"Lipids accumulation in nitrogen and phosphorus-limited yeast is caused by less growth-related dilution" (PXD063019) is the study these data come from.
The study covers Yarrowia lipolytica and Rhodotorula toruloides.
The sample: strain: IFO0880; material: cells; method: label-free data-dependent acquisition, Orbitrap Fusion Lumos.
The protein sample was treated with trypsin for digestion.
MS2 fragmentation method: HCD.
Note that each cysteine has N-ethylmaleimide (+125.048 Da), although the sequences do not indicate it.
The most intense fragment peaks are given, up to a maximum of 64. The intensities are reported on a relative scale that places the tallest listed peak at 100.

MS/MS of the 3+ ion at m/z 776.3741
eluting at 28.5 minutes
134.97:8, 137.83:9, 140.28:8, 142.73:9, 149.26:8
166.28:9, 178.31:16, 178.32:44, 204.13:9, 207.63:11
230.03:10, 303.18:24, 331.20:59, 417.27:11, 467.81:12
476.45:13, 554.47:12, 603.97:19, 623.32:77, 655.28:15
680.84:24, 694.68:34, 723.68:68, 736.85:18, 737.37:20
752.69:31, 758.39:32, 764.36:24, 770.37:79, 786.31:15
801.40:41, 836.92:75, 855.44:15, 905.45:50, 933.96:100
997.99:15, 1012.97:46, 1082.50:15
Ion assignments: 303.18 = y2; 758.39 = y7; 855.44 = y8; 623.32 = y11^2+; 680.84 = y12^2+; 737.37 = y13^2+; 801.40 = y14^2+; 836.92 = y15^2+; 905.45 = y16^2+; 933.96 = y17^2+; 997.99 = y18^2+; 694.68 = y19^3+; 723.68 = y20^3+; 752.69 = y21^3+; 655.28 = b7; 1082.50 = b11; 736.85 = b14^2+; 1012.97 = b20^2+; 770.37 = precursor-18^3+
Peptide candidates:
* ASSSQGHAQIDYARPPSAAEQR, very strong, 99%
Modifications: none | Calculated mass: 2326.1050 Da | Precursor mass error: -2.0 ppm | Stretches of unproven order: Y12-R14, P16-E20, Q21-R22